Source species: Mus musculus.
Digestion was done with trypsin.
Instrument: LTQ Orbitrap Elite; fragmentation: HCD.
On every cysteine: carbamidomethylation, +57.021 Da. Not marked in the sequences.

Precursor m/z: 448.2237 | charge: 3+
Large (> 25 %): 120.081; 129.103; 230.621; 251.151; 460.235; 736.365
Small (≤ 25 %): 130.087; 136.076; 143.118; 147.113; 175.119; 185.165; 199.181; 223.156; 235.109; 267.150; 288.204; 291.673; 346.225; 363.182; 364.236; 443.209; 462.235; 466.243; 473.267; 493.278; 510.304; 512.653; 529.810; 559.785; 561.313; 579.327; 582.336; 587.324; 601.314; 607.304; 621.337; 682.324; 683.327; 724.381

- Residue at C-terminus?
  Arginine, symbol R.

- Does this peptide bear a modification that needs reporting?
  No, there is none to report.

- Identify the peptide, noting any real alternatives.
  1. HLIEQDFPGMR (prob. 0.99)

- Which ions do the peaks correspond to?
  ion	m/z
y1	175.12
y3	363.18
y4	460.24
y4^2	230.62
y5	607.30
b2	251.15
b3	364.24
b4	493.28
b5	621.34
b6	736.37
y4-NH3	443.21
b3-H2O	346.23
a2	223.16
imm F	120.08

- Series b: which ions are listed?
  b2, b3, b4, b5 and b6.

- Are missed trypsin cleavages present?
  None present.

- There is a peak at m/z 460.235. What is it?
  The ion at m/z 460.235 is y4, corresponding to the last 4 residues (PGMR), charge 1+.

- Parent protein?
  EH domain-containing protein 1 (Ehd1, Q9WVK4), residues 77 to 87.